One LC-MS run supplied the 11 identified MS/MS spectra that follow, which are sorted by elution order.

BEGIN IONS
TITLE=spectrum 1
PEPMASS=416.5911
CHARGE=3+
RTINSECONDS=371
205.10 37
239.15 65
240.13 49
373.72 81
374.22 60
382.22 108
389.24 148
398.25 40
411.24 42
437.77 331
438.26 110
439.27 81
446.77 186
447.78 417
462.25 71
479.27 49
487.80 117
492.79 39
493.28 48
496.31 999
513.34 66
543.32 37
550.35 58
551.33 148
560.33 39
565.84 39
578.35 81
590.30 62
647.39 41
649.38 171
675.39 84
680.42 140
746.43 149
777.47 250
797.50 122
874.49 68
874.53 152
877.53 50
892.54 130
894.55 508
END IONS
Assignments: y5 at 513.34, y7 +QR at 797.50, y8 +P at 894.55, y8(2+) at 447.78, y9(2+) +P at 496.31, y10(2+) +Q at 560.33, b10(2+) at 565.84, y8-17 at 877.53, y8-17(2+) at 439.27, y9-17(2+) at 487.80, b2-18 at 239.15, b9-18(2+) at 492.79, b9-17(2+) at 493.28, int. PQR at 382.22, int. PPQR at 479.27, int. PQRPVA at 649.38, int. PPQRPV at 675.39
Match: KQPPQRPVAKV
Est. probability: 0.99
Error: +0.4 ppm | Cleavages seen: 6 of 10 | Precursor neutral mass: 1246.751 Da | Order taken from the database: Q5-R6, P7-K10

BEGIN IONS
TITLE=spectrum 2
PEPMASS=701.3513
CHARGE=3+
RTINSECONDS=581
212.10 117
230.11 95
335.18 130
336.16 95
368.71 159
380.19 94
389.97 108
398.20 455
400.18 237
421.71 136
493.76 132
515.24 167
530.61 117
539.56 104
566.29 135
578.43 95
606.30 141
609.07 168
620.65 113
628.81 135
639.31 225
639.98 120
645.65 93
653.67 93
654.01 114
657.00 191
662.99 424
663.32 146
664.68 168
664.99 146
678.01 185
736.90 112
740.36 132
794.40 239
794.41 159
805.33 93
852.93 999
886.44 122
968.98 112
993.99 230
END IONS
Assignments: y5 at 515.24, y16(2+) at 852.93, b4 at 398.20, b6 +PA at 566.29, b15(2+) at 794.41, b17(2+) +PS at 886.44, b19(2+) +SQ at 993.99, y4-18 at 400.18, b4-18 at 380.19
Match: APTQPAPTQPQHPVHPSSQP
Est. probability: 0.90
Error: -1.0 ppm | Cleavages seen: 5 of 19 | Precursor neutral mass: 2101.032 Da | Order taken from the database: A1-Q4, P5-A6, P7-H15, P16-S17, S18-Q19

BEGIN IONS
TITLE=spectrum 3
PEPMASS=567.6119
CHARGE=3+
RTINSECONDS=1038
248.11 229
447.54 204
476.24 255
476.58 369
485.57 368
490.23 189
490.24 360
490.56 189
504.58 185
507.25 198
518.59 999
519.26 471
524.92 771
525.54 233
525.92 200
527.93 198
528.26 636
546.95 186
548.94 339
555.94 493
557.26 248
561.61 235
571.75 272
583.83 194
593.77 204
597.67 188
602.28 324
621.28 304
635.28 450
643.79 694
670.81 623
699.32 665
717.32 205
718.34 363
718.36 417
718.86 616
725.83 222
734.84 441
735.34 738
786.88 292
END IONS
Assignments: y13(2+) at 718.36, y14(2+) +H at 786.88, y14(3+) at 524.92, b12(2+) at 635.28, b13(2+) +K at 699.32, b14(2+) +A at 734.84, b14-18(2+) at 725.83, p-18(3+) at 561.61, y13(2+) iso1 at 718.86, b14(2+) iso1 at 735.34
Match: GAHGEEGSARMWKALT
Est. probability: 0.90
Error: +2.3 ppm | Cleavages seen: 5 of 15 | Precursor neutral mass: 1699.814 Da | Order taken from the database: G1-A2, G4-W12, L15-T16

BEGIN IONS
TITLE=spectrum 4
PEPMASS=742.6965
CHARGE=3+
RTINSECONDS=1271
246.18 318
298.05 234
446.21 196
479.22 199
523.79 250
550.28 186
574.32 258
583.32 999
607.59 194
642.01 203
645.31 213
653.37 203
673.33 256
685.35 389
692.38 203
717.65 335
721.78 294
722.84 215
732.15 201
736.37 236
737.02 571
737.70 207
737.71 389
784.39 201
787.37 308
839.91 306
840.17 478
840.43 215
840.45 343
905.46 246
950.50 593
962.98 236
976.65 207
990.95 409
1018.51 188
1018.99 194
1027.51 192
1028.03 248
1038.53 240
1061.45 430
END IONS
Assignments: y2 +VK at 246.18, y8 at 950.50, y10(2+) +SK at 583.32, y14(2+) at 784.39, y16(2+) +NK at 905.46, b9 at 1061.45, b17(2+) at 990.95, y18-17(2+) at 1018.51, b14-17(2+) at 787.37, p-17(3+) at 737.02
Match: [Acetyl]-MENNKTSVDSKSINNFEVK
Est. probability: 0.90
Error: +1.9 ppm | Cleavages seen: 5 of 18 | Precursor neutral mass: 2225.068 Da | Order taken from the database: M1-N3, N4-K5, T6-D9, S10-K11, S12-E17, V18-K19

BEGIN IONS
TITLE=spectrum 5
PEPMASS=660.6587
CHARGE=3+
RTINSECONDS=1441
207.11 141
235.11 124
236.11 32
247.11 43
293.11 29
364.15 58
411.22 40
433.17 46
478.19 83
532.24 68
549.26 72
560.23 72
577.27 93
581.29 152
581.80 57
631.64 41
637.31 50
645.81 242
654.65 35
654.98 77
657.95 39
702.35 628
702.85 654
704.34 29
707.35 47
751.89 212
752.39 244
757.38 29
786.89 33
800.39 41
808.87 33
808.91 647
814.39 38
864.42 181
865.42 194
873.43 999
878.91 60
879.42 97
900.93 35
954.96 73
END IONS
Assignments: y2 +PM at 247.11, y10(2+) at 581.29, y12(2+) +LE at 702.35, y13(2+) +V at 751.89, y14(2+) +N at 808.91, y15(2+) +E at 873.43, y16(2+) +Y at 954.96, b2 +AY at 235.11, b3 +E at 364.15, b4 +N at 478.19, b5 +V at 577.27, b11(2+) at 645.81, y11-17(2+) at 637.31, y14-17(2+) at 800.39, y15-18(2+) at 864.42, b5-17 at 560.23, a2 at 207.11, a5 at 549.26, p-18(3+) at 654.65, p-17(3+) at 654.98, int. YE at 293.11, b2 iso1 at 236.11, y12(2+) iso1 at 702.85, y13(2+) iso1 at 752.39
Match: AYENVLEEEGRVRSTPM
Est. probability: 0.99
Error: +6.3 ppm | Cleavages seen: 8 of 16 | Precursor neutral mass: 1978.954 Da | Order taken from the database: L6-E7, E8-R11, V12-T15, P16-M17

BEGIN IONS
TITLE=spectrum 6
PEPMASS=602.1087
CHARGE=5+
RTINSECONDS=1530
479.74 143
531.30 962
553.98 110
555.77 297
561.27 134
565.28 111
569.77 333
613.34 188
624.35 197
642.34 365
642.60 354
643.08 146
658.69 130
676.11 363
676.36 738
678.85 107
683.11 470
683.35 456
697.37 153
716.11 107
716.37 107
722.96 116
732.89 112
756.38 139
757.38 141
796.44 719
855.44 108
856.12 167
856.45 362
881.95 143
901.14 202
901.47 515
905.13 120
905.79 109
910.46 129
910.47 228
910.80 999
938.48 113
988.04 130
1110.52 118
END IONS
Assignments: b6 at 756.38, b7 +V at 855.44, b10(2+) +IKE at 613.34, b13(2+) +THK at 796.44, b13(3+) at 531.30, b17(3+) at 658.69, b21(3+) at 856.12, b22(3+) +Y at 910.47, b21(3+) iso1 at 856.45
Match: RWTSPQVIKETHKPLGDWRYSYMQ
Est. probability: 0.90
Error: +3.4 ppm | Cleavages seen: 7 of 23 | Precursor neutral mass: 3005.507 Da | Order taken from the database: R1-Q6, I8-E10, T11-K13, P14-D17, W18-S21, M23-Q24

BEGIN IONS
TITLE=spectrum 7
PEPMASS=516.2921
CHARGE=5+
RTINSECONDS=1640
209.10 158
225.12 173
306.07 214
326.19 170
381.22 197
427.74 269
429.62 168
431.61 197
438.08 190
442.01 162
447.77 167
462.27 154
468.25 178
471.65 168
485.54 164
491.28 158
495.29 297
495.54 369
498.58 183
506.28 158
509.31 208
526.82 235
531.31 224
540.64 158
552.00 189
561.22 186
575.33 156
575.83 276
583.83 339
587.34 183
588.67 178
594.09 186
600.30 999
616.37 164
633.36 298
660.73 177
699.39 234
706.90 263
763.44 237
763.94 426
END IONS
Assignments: y7(2+) at 462.27, y9(2+) +DK at 583.83, y10(2+) +V at 633.36, y11(2+) +F at 706.90, y12(2+) +L at 763.44, y12(3+) at 509.31, y13(3+) +K at 552.00, b5 at 600.30, b4-17 at 468.25, y12(2+) iso1 at 763.94
Match: NKELDPVQKLFVDKIREYKSK
Est. probability: 0.90
Error: -3.3 ppm | Cleavages seen: 7 of 20 | Precursor neutral mass: 2576.424 Da | Order taken from the database: N1-D5, P6-Q8, D13-K14, I15-K21

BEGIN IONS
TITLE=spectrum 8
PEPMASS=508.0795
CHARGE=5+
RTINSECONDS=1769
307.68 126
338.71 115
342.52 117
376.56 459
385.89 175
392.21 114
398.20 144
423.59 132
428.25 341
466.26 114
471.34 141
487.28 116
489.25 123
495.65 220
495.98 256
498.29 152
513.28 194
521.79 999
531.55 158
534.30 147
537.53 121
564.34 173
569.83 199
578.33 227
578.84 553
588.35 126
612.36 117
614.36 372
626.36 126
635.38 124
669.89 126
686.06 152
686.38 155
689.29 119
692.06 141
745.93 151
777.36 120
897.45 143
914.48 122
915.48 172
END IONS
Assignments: y7 at 777.36, b5 at 614.36, b5(2+) at 307.68, b7 +WN at 914.48, b8(2+) +K at 521.79, b9(2+) +I at 578.33, b9(3+) at 385.89, b10(3+) +L at 423.59, b17(3+) at 692.06, b6-17(2+) at 392.21, b7-17 at 897.45, b8-17(2+) at 513.28, b9-17(2+) at 569.83, b10-17(2+) at 626.36, b11-17(2+) at 669.89, int. IGKE at 428.25
Match: RTKIDWNKILSYKIGKEMQNA
Est. probability: 0.90
Error: -0.8 ppm | Cleavages seen: 7 of 20 | Precursor neutral mass: 2535.361 Da | Order taken from the database: R1-D5, W6-N7, S11-I14, G15-E17, M18-A21

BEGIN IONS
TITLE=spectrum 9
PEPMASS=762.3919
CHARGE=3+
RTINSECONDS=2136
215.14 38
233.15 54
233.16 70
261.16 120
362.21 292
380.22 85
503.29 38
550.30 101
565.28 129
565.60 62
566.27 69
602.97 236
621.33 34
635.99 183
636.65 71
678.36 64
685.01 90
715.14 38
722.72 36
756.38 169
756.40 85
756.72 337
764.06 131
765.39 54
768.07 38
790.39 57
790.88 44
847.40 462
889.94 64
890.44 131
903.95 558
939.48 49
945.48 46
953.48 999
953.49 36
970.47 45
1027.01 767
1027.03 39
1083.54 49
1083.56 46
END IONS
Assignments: y2 +LT at 233.15, y3 +F at 380.22, b5 at 550.30, b6 +Q at 678.36, b14(2+) at 790.39, b15(2+) +N at 847.40, b16(2+) +L at 903.95, b17(2+) +V at 953.48, b18(2+) +F at 1027.01, b19(2+) +L at 1083.56, y2-18 at 215.14, y3-18 at 362.21, p-18(3+) at 756.38, p-17(3+) at 756.72
Match: IADLHQPRMTTEEGNLVFLT
Est. probability: 0.90
Error: +0.7 ppm | Cleavages seen: 8 of 19 | Precursor neutral mass: 2284.154 Da | Order taken from the database: I1-H5, P7-G14

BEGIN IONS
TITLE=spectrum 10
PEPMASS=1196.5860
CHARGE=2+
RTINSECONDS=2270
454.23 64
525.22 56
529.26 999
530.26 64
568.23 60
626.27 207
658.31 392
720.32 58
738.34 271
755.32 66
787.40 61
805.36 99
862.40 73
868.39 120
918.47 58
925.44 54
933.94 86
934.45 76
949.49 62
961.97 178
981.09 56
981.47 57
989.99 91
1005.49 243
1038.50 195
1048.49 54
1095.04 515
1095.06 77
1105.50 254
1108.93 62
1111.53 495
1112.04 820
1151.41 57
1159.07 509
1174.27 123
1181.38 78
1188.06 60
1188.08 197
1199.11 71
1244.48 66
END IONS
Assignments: y5 at 529.26, y6 +E at 658.31, y7 +F at 805.36, y8 +G at 862.40, y18(2+) at 961.97, y19(2+) +S at 1005.49, y21(2+) +PD at 1111.53, b8 at 738.34, b20(2+) at 1038.50, b21(2+) +I at 1095.04, b22(2+) +Q at 1159.07, b8-18 at 720.32, p-17(2+) at 1188.08, int. PDIQ at 454.23, int. PDSPGN at 568.23
Match: GLPDSPGNPLPDKELGFEPDIQG
Est. probability: 0.99
Error: -0.8 ppm | Cleavages seen: 11 of 22 | Precursor neutral mass: 2391.157 Da | Order taken from the database: G1-L2, P3-D4, P6-N8, P9-L15, P19-D20

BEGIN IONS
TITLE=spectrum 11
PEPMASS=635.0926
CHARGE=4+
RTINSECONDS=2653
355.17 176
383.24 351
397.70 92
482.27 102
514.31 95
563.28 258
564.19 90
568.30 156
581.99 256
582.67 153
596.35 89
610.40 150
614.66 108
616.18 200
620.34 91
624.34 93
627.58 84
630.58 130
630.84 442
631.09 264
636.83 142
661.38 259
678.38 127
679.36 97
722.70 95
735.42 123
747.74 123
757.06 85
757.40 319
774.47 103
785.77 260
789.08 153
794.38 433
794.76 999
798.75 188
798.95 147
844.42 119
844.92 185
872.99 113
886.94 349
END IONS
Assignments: y6(2+) at 383.24, y11(2+) at 678.38, y13(2+) +QL at 798.95, y14(3+) +F at 581.99, y15(3+) +D at 620.34, y19(3+) at 757.40, y19(4+) at 568.30, b3 +[Gln->pyro-Glu]-QRS at 355.17, b6 +PLN at 679.36, b7 +D at 794.38, b7(2+) at 397.70, b15(2+) at 886.94, b19(3+) at 757.06, b20(3+) +L at 794.76, p-18(4+) at 630.58, p-17(4+) at 630.84, p-17(4+) iso1 at 631.09
Match: [Gln->pyro-Glu]-QRSPLNDFQLFRGTELRNLLH
Est. probability: 0.90
Error: +4.5 ppm | Cleavages seen: 9 of 20 | Precursor neutral mass: 2536.341 Da | Order taken from the database: Q1-R2, P4-N6, Q9-L10, F11-E15, L16-L19

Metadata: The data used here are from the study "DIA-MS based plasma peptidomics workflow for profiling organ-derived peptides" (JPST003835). Material from Mus musculus was analysed. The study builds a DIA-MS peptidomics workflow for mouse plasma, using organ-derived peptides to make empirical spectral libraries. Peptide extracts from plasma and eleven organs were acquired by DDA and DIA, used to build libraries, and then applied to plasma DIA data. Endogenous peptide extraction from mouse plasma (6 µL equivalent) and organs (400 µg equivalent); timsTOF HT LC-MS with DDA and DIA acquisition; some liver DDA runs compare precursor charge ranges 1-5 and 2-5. Experimental condition: material: kidney; extract: endogenous peptide extract. Which protease was used? None; the peptides were measured undigested. Acquired on timsTOF HT.